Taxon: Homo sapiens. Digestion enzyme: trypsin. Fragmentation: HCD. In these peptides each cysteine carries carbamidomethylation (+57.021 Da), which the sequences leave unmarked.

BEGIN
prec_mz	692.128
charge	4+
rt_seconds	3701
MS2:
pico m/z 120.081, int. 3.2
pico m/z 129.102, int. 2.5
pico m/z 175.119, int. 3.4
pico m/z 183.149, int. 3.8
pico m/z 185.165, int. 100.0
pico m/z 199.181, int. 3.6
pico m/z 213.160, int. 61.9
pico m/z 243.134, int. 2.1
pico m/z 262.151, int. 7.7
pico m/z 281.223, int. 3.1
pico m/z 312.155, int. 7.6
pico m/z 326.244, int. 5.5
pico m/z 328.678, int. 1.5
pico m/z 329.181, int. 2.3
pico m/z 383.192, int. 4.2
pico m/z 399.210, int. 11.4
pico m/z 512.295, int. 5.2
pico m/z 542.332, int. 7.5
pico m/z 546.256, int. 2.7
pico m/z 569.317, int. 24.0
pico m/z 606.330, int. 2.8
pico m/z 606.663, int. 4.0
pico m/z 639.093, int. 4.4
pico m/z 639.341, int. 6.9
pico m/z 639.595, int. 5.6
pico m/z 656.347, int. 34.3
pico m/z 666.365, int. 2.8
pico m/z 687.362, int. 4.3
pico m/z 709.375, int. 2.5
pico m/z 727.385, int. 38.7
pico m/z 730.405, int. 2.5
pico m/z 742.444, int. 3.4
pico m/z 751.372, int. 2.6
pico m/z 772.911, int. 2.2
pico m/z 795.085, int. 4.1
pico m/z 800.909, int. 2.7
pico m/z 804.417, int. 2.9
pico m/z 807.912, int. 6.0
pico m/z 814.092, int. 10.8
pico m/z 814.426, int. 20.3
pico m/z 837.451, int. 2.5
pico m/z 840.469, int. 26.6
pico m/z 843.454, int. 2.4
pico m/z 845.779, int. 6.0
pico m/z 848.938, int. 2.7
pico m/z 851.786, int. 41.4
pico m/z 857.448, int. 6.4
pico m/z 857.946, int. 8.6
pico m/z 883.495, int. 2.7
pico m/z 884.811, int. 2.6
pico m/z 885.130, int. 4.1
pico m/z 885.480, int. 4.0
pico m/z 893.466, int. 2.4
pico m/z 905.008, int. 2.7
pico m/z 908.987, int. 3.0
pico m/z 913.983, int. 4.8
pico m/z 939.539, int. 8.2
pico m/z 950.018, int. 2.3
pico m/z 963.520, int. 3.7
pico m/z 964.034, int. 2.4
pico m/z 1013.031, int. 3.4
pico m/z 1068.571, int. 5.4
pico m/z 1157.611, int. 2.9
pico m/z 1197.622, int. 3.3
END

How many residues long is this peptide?
The peptide is 26 residues long.

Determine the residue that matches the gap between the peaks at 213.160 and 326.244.
They sit 113.084 apart, and that matches leucine or isoleucine (L/I) (residue mass 113.084).

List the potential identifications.
IVLGGTTVHNTKSFLEEVLASGLHSR
ID confidence: 99%
Alternative assignments: nothing close

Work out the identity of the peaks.
120.081 = F immonium, 175.119 = y1+, 185.165 = a2+, 213.160 = b2+, 243.134 = y7+++, 262.151 = y2+, 326.244 = b3+, 328.678 = y6++, 329.181 = int. LGGT, 399.210 = y3+, 512.295 = y4+, 569.317 = y5+, 639.093 = y24++++, 639.341 = y24++++ 13C, 639.595 = y24++++ 13C2, 656.347 = y6+, 709.375 = y7-H2O+, 727.385 = y7+, 772.911 = y14++, 795.085 = y22+++, 814.092 = y23+++, 814.426 = y23+++ 13C, 840.469 = y8+, 851.786 = y24+++, 884.811 = y25+++, 913.983 = b17++, 939.539 = y9+, 963.520 = b18++, 1013.031 = y18++, 1068.571 = y10+, 1197.622 = y11+